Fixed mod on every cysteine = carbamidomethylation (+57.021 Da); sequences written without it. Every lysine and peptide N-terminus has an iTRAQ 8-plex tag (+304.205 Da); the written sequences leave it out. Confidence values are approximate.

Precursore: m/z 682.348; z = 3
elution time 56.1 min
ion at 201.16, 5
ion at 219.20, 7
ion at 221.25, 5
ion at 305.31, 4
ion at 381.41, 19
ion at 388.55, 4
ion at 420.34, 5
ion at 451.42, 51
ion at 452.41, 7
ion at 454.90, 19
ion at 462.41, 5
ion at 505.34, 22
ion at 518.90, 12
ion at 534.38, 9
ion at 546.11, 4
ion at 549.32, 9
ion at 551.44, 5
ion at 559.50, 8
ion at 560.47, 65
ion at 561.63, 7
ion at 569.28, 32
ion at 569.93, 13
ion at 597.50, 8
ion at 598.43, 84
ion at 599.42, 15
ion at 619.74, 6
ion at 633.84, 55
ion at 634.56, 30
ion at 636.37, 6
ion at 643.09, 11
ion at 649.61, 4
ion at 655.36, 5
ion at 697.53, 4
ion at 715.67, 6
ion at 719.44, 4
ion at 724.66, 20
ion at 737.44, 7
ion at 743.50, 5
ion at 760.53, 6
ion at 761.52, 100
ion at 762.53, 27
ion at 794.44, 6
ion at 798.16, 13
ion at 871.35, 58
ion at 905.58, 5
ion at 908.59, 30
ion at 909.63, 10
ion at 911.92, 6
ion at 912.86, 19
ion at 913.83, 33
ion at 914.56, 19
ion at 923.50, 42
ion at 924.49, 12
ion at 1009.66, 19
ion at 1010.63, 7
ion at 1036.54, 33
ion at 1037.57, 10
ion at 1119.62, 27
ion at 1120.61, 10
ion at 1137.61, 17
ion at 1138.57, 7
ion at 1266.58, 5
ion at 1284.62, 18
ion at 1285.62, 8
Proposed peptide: DESTGEITFYM[Oxidation]K
How sure: near certain, 99%
Alternative assignments: none close
Elemental formula: C76[13C]14H141N19[15N]2O30S; Monoisotopic mass: 2044.0284 Da; Share of listed intensity explained: 75%; Residues whose order the peaks leave open: none
Annotated peaks:
ion at 201.16, 5 [?]
ion at 219.20, 7 [?]
ion at 221.25, 5 [?]
ion at 305.31, 4 [?]
ion at 381.41, 19 [y3++]
ion at 388.55, 4 [?]
ion at 420.34, 5 [b1]
ion at 451.42, 51 [y1]
ion at 452.41, 7 [y1 isotope]
ion at 454.90, 19 [y4++]
ion at 462.41, 5 [b6++]
ion at 505.34, 22 [y5++]
ion at 518.90, 12 [b7++]
ion at 534.38, 9 [?]
ion at 546.11, 4 [?]
ion at 549.32, 9 [b2]
ion at 551.44, 5 [?]
ion at 559.50, 8 [?]
ion at 560.47, 65 [b8-H2O++]
ion at 561.63, 7 [?]
ion at 569.28, 32 [b8++]
ion at 569.93, 13 [?]
ion at 597.50, 8 [?]
ion at 598.43, 84 [y2]
ion at 599.42, 15 [y2 isotope]
ion at 619.74, 6 [?]
ion at 633.84, 55 [b9-H2O++]
ion at 634.56, 30 [?]
ion at 636.37, 6 [b3]
ion at 643.09, 11 [b9++]
ion at 649.61, 4 [?]
ion at 655.36, 5 [?]
ion at 697.53, 4 [?]
ion at 715.67, 6 [?]
ion at 719.44, 4 [b4-H2O]
ion at 724.66, 20 [b10++]
ion at 737.44, 7 [b4]
ion at 743.50, 5 [y3-H2O]
ion at 760.53, 6 [?]
ion at 761.52, 100 [y3]
ion at 762.53, 27 [y3 isotope]
ion at 794.44, 6 [b5]
ion at 798.16, 13 [b11++]
ion at 871.35, 58 [?]
ion at 905.58, 5 [b6-H2O]
ion at 908.59, 30 [y4]
ion at 909.63, 10 [y4 isotope]
ion at 911.92, 6 [?]
ion at 912.86, 19 [?]
ion at 913.83, 33 [?]
ion at 914.56, 19 [?]
ion at 923.50, 42 [b6]
ion at 924.49, 12 [b6 isotope]
ion at 1009.66, 19 [y5]
ion at 1010.63, 7 [y5 isotope]
ion at 1036.54, 33 [b7]
ion at 1037.57, 10 [b7 isotope]
ion at 1119.62, 27 [b8-H2O]
ion at 1120.61, 10 [b8-H2O isotope]
ion at 1137.61, 17 [b8]
ion at 1138.57, 7 [b8 isotope]
ion at 1266.58, 5 [?]
ion at 1284.62, 18 [b9]
ion at 1285.62, 8 [b9 isotope]

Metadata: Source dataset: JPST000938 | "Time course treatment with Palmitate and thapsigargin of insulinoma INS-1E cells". The sample comes from Rattus rattus. Experimental condition: material: INS-1E insulinoma cells; strain: INS-1E. The protease here was trypsin. Note that the data were acquired on LTQ Orbitrap Velos with CID fragmentation. The fragment scans are low resolution (about ±0.5 m/z).